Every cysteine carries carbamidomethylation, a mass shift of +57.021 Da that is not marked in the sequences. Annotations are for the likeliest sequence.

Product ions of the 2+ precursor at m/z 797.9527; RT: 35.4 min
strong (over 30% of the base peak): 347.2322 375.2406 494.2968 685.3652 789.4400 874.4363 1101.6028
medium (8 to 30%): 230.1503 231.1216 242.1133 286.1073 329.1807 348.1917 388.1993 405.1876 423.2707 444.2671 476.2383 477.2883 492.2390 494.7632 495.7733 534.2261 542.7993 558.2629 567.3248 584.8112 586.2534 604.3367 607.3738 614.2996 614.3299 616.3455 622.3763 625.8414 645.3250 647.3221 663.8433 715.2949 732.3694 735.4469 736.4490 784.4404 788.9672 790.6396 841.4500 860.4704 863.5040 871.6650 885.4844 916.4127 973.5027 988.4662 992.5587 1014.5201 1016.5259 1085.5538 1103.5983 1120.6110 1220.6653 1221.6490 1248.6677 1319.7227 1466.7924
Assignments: 347.2322 y3, 494.2968 y4, 607.3738 y5, 735.4469 y6, 863.5040 y7, 1220.6653 y10, 1319.7227 y11, 1466.7924 y12, 375.2406 b3, 604.3367 b5, 860.4704 b7, 494.7632 b8 2+, 1101.6028 b9, 1248.6677 b10, 230.1503 y2-H2O, 542.7993 b9-NH3 2+, 789.4400 precursor-NH3 2+, 329.1807 VTQ internal, 348.1917 FVT internal
Shortlist:
1. KFVTQQQQLFVTK (prob. 99%)
Theoretical neutral mass: 1593.8879 Da
Precursor error: +1.9 ppm
Explained intensity: 43%
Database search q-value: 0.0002
From protein: Prefoldin subunit 6 (EDS130_LOCUS5763, A0A815XY98)
Measured neutral mass: 1593.891 Da
Residues whose order the peaks leave open: T4-Q5, V11-K13

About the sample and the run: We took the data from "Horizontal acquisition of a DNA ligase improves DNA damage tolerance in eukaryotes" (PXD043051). Sample species: Adineta vaga. Sample conditions: material: whole animal soluble protein extract. Proteolysis was carried out with trypsin. Measured on timsTOF Pro.